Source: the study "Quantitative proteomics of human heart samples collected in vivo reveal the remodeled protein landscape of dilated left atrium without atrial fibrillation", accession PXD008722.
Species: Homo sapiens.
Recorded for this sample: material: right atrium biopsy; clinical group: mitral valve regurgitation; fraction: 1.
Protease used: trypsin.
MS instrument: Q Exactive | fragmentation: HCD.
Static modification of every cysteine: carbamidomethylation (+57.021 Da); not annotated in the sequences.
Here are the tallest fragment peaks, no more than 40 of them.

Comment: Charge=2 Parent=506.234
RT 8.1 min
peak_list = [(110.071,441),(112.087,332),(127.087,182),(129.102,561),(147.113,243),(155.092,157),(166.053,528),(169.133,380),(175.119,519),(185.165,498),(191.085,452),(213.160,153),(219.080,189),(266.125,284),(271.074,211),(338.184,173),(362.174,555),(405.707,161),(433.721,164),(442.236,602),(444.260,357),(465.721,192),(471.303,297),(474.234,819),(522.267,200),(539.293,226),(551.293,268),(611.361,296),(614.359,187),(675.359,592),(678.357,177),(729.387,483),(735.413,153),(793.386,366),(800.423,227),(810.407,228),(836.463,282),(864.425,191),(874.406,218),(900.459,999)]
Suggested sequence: M[+15.9949]ADDM[+15.9949]LKR
Reliability: 90%
Monoisotopic mass: 1010.4525 Da
Intensity explained: 29%
Protein: 2-amino-3-ketobutyrate coenzyme A ligase, mitochondrial (GCAT, O75600)
Residues: 362-369
Measured neutral mass: 1010.453 Da
Order not shown by the fragments: D4-K7
Interpreted peaks:
y1+	175.119
y5+	678.357
y6+	793.386
y7+	864.425
b2+	219.080
y5-CH4SO+	614.359
y6-CH4SO+	729.387
y7-CH4SO+	800.423
a2+	191.085
parent-CH4SO++	474.234
imm R-NH3	112.087